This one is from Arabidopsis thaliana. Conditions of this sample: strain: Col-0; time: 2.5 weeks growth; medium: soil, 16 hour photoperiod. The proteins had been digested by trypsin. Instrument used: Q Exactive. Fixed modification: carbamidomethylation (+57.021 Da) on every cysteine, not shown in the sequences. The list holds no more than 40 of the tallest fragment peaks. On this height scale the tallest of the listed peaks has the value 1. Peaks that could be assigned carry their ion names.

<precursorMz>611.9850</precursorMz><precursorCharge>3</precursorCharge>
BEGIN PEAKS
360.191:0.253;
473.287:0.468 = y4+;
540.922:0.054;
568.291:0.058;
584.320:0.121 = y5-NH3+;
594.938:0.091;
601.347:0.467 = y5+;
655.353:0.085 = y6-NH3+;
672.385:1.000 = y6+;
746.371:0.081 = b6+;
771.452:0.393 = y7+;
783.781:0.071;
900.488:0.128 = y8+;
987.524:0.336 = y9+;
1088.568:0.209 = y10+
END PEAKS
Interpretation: DLLEQFTSEVAQLQGR
Est. probability: 90%
Theoretical neutral mass: 1832.9268 Da | Bond coverage: 7 of 15 | Measured neutral mass: 1832.933 Da | Residues whose order the peaks leave open: D1-F6, L13-R16